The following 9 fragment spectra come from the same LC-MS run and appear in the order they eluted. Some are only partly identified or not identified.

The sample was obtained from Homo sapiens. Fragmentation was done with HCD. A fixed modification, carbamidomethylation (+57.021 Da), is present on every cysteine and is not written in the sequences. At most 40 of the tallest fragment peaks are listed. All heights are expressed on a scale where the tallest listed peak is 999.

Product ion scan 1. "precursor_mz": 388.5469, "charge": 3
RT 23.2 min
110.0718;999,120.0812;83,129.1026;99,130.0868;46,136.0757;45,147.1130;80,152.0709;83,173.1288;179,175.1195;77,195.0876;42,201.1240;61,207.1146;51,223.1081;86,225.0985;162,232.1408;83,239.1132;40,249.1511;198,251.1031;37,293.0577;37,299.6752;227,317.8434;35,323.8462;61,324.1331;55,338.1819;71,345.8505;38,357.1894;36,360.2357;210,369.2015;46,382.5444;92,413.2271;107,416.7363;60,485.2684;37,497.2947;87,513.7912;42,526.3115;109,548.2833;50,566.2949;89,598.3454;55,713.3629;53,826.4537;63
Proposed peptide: HSILDTHGRK
Conf.: 0.99
Annotated peaks:
H immonium	110.0718
y_1-H2O+	129.1026
y_1-NH3+	130.0868
y_1+	147.1130
SI-CO internal	173.1288
HG internal	195.0876
SI internal	201.1240
b_2+	225.0985
TH internal	239.1132
y_4++	249.1511
y_5++	299.6752
b_3+	338.1819
y_6++	357.1894
y_3+	360.2357
prec-H2O+++	382.5444
y_4+	497.2947
y_9++	513.7912
b_5-H2O+	548.2833
b_5+	566.2949
y_5+	598.3454
y_6+	713.3629
y_7+	826.4537

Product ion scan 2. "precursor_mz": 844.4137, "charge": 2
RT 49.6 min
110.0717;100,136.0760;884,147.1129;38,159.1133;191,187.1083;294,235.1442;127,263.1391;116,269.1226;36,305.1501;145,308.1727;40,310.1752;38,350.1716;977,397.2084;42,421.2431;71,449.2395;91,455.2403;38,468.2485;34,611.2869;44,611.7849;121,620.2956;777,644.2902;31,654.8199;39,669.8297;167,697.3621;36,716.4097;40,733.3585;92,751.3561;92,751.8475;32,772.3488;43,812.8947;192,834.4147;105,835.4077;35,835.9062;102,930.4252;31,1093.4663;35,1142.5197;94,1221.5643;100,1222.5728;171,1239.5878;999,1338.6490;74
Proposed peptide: SVYVPGNHTHQASYK
Conf.: 0.99
Annotated peaks:
H immonium	110.0717
Y immonium	136.0760
y_1+	147.1129
a_2+	159.1133
b_2+	187.1083
VY-CO internal	235.1442
VY internal	263.1391
PGN internal	269.1226
y_2+	310.1752
b_3+	350.1716
y_3+	397.2084
a_4+	421.2431
b_4+	449.2395
y_4+	468.2485
y_11-H2O++	611.2869
y_11-NH3++	611.7849
y_11++	620.2956
PGNHTH internal	644.2902
y_12++	669.8297
y_6+	733.3585
y_13++	751.3561
y_7+	834.4147
prec-H2O++	835.4077
prec-NH3++	835.9062
y_10+	1142.5197
y_11-H2O+	1221.5643
y_11-NH3+	1222.5728
y_11+	1239.5878
y_12+	1338.6490

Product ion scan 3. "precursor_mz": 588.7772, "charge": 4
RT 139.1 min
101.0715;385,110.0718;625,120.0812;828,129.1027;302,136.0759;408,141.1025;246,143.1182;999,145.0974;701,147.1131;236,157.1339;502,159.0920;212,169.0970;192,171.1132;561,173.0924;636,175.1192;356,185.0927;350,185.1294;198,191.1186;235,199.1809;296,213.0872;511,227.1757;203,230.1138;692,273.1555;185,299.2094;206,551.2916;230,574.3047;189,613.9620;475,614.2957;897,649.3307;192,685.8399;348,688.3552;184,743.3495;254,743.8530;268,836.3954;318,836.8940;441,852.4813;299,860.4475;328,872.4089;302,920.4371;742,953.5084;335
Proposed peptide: TAGAPDPAWDWQHVGPGYRDR
Conf.: 0.90
Annotated peaks:
Q immonium	101.0715
H immonium	110.0718
Y immonium	136.0759
a_2+	145.0974
W immonium	159.0920
b_2+	173.0924
y_1+	175.1192
b_3+	230.1138
y_15+++	613.9620
y_15+++ isotope	614.2957
y_11++	685.8399
y_12++	743.3495
y_12++ isotope	743.8530
y_13++	836.3954
y_13++ isotope	836.8940
y_15++	920.4371

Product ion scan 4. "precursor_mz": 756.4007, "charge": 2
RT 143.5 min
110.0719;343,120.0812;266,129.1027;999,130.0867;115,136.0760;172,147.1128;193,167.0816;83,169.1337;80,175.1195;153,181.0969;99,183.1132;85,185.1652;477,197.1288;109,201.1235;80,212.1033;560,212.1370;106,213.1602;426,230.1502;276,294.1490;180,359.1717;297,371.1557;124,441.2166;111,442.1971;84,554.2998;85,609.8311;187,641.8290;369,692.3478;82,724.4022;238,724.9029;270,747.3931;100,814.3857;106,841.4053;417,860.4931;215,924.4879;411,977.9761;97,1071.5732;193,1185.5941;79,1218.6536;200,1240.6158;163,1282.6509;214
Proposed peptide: KTPNFPSSVLFM(+15.99)K
Conf.: 0.99
Annotated peaks:
F immonium	120.0812
y_1-H2O+	129.1027
y_1-NH3+	130.0867
y_1+	147.1128
VL-CO internal	185.1652
PN internal	212.1033
b_2-H2O+	212.1370
VL internal	213.1602
b_2+	230.1502
y_2+	294.1490
PNF internal	359.1717
y_3+	441.2166
y_4+	554.2998
b_11++	609.8311
y_11++	641.8290
y_12++	692.3478
prec-CH4SO++	724.4022
prec-CH4SO++ isotope	724.9029
prec-H2O++	747.3931
y_8-CH4SO+	860.4931
y_8+	924.4879
b_10+	1071.5732
y_10+	1185.5941
b_11+	1218.6536
y_11+	1282.6509

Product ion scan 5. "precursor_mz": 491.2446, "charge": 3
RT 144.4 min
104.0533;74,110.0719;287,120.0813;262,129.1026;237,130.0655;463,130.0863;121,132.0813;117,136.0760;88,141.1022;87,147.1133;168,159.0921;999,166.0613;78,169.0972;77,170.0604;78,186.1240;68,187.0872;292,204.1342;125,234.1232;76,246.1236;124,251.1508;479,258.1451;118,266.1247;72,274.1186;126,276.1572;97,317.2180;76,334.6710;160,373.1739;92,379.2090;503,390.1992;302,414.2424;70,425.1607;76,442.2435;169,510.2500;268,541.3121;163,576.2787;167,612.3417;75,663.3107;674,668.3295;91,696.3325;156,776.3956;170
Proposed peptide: LHQMWLSWNQ(+0.98)K
Conf.: 0.95
Annotated peaks:
M immonium	104.0533
H immonium	110.0719
y_1-H2O+	129.1026
y_1-NH3+	130.0863
y_1+	147.1133
W immonium	159.0921
y_3-NH3++	187.0872
SW-CO internal	246.1236
b_2+	251.1508
y_2-H2O+	258.1451
HQ internal	266.1247
SW internal	274.1186
y_2+	276.1572
y_3-NH3+	373.1739
b_3+	379.2090
y_3+	390.1992
b_4+	510.2500
y_4+	576.2787
y_5+	663.3107
b_5+	696.3325
y_6+	776.3956

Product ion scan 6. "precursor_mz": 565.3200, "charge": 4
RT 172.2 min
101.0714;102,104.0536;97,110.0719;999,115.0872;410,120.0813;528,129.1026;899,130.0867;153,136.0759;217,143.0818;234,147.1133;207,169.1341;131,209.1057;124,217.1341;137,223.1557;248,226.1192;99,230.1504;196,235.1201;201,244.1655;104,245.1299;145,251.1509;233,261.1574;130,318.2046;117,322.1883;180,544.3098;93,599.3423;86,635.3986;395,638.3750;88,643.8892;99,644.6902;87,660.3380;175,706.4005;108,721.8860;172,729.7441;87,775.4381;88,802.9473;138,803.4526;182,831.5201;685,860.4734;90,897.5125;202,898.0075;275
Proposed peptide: AALAHPFFQDVTKPVPHLRL isolated at M+1
Conf.: 0.90
Annotated peaks:
Q immonium	101.0714
H immonium	110.0719
a_2+	115.0872
F immonium	120.0813
b_2+	143.0818
AH internal	209.1057
PF-CO internal	217.1341
HL-CO internal	223.1557
TK internal	230.1504
HP internal	235.1201
PF internal	245.1299
HL internal	251.1509
y_5++	318.2046
LAH internal	322.1883
y_5+	635.3986
y_13++	775.4381
b_15-H2O++	802.9473
b_15-H2O++ isotope	803.4526
y_7+	831.5201
b_16++	860.4734
y_15++	897.5125
y_15++ isotope	898.0075

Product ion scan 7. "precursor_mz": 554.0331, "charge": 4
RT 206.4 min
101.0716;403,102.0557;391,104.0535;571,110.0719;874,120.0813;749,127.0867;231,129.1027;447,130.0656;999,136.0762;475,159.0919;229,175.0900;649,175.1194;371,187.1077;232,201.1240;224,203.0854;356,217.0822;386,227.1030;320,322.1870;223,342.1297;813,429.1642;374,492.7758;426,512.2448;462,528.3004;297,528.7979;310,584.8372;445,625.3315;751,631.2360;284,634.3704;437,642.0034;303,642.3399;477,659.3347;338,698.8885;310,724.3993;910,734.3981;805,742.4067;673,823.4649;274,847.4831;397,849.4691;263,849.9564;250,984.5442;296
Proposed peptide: MASPEDVSEVLAHIGTCLRK
Conf.: 0.99
Annotated peaks:
E immonium	102.0557
M immonium	104.0535
H immonium	110.0719
y_1-H2O+	129.1027
a_2+	175.0900
VS internal	187.1077
b_2+	203.0854
SE internal	217.0822
PE internal	227.1030
LAH internal	322.1870
PED internal	342.1297
SPED internal	429.1642
y_8++	492.7758
y_9++	528.3004
y_9++ isotope	528.7979
y_10++	584.8372
b_6+	631.2360
y_11++	634.3704
y_17+++	642.0034
y_17+++ isotope	642.3399
y_12++	698.8885
y_6+	734.3981
y_13++	742.4067
y_7+	847.4831
y_8+	984.5442

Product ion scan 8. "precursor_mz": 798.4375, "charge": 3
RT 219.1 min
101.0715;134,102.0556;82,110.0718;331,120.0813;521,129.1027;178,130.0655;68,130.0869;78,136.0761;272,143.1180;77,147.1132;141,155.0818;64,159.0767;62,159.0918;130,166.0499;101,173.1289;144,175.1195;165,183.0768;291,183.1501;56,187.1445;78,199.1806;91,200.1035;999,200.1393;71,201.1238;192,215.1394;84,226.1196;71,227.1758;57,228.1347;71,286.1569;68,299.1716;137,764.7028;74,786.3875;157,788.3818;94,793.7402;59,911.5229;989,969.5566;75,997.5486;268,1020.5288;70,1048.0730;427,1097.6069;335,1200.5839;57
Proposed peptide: AQVTGDPGAVLWLEEIRQGVVR
Conf.: 0.60
Annotated peaks:
Q immonium	101.0715
E immonium	102.0556
PG internal	155.0818
TG internal	159.0767
W immonium	159.0918
VT-CO internal	173.1289
y_1+	175.1195
b_2-NH3+	183.0768
b_2+	200.1035
QV-CO internal	200.1393
VT internal	201.1238
PGA internal	226.1196
QV internal	228.1347
b_3+	299.1716
y_16++	911.5229
y_18++	997.5486
y_19++	1048.0730
y_20++	1097.6069

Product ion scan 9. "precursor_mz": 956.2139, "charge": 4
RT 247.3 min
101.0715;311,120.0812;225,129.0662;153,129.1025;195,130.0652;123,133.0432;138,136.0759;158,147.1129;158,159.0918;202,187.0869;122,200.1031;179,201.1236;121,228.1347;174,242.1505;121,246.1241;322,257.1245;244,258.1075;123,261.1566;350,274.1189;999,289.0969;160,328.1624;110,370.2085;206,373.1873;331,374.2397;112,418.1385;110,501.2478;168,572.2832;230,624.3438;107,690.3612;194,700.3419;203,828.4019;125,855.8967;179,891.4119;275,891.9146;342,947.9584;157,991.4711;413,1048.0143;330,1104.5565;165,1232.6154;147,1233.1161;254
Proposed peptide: SWVQAQGACQELGAQLLSLASYEEEHFVANMLNK
Conf.: 0.99
Annotated peaks:
Q immonium	101.0715
F immonium	120.0812
GA internal	129.0662
y_1-H2O+	129.1025
C(cam) immonium	133.0432
Y immonium	136.0759
y_1+	147.1129
W immonium	159.0918
QA internal	200.1031
LS internal	201.1236
VQ internal	228.1347
QL internal	242.1505
a_2+	246.1241
AQG internal	257.1245
QE internal	258.1075
y_2+	261.1566
b_2+	274.1189
CQ internal	289.0969
QAQ internal	328.1624
LGAQ internal	370.2085
b_3+	373.1873
y_3+	374.2397
CQE internal	418.1385
b_4+	501.2478
b_5+	572.2832
y_6+	690.3612
b_6+	700.3419
b_8+	828.4019
y_14++	855.8967
y_15++	891.4119
y_15++ isotope	891.9146
y_16++	947.9584
y_17++	991.4711
y_18++	1048.0143
y_19++	1104.5565
y_22++	1232.6154
y_22++ isotope	1233.1161